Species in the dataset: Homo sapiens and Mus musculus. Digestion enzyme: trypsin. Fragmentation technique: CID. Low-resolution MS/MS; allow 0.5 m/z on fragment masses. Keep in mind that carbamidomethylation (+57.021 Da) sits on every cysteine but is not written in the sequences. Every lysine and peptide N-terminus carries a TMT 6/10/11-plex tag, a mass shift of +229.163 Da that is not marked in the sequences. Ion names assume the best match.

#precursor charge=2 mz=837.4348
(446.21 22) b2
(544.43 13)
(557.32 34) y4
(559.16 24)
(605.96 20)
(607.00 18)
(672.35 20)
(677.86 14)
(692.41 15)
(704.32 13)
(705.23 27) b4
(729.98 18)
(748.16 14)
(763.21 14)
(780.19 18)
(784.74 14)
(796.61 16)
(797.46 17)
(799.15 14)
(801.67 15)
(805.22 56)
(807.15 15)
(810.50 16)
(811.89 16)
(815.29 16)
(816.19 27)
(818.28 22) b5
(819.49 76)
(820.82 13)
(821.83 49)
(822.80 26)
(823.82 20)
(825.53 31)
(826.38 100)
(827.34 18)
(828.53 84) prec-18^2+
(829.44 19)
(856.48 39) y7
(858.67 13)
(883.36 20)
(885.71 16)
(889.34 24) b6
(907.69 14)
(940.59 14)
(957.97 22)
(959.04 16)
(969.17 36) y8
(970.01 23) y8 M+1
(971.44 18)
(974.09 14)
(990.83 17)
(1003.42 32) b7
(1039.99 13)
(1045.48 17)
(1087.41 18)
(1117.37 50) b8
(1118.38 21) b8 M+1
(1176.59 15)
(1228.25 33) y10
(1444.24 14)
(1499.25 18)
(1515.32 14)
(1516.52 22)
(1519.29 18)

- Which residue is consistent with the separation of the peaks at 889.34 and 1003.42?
  Here the gap is 114.08, a match for asparagine (N) with its residue mass of 114.04.

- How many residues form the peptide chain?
  12 residues in total.

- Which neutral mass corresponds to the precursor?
  First m/z − 1.00728, then × 2: 1672.855 Da.

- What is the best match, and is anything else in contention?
  SECVLANNPWVR (almost certain)

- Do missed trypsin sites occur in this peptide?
  Zero missed sites.

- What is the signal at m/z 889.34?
  The ion observed at m/z 889.34 is b6. It represents the first 6 residues (SECVLA), charge 1+.

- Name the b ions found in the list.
  b2, b4, b5, b6, b7 and b8.